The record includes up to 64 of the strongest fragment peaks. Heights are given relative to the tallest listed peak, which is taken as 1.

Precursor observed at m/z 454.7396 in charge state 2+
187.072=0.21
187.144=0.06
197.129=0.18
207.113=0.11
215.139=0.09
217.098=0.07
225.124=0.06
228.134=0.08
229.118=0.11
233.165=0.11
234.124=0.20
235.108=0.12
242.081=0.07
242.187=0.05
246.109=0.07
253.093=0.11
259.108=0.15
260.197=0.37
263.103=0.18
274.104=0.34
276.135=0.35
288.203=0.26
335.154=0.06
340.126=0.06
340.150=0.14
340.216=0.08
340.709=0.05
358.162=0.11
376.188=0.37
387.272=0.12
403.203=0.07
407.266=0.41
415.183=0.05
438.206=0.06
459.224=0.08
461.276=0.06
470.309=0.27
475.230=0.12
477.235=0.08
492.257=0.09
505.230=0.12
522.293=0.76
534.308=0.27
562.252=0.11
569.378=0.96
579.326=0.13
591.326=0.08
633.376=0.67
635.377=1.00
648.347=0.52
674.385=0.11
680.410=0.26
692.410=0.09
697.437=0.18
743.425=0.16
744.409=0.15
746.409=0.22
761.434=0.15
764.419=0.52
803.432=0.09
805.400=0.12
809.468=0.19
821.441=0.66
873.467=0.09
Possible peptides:
- SGEIDFIK: 0.99
Mods: none
Chemical formula: C41H65N9O14
Share of listed intensity explained: 40%
Backbone bonds with an ion: 6 of 7
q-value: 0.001
From protein: Nucleoporin NUP188 (NUP188, P52593)
Location: 1290-1297
Taxon: Saccharomyces cerevisiae
Observed mass: 907.465 Da
Residues the ladder does not order: I7-K8
Peak assignments: 242.187 -> y2-H2O; 246.109 -> a3; 260.197 -> y2; 274.104 -> b3; 340.150 -> int EID-H2O; 358.162 -> int EID; 376.188 -> int IDF; 407.266 -> y3; 415.183 -> int GEID; 505.230 -> int EIDF; 522.293 -> y4; 635.377 -> y5; 746.409 -> y6-H2O; 764.419 -> y6; 803.432 -> y7-H2O; 821.441 -> y7

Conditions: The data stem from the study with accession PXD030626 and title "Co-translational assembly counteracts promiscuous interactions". The biological source of the sample is Saccharomyces cerevisiae. Peptides were produced with trypsin as the protease. Analysis was carried out on Orbitrap Fusion Lumos. The software merged each recognised isotope cluster into one peak at charge 1.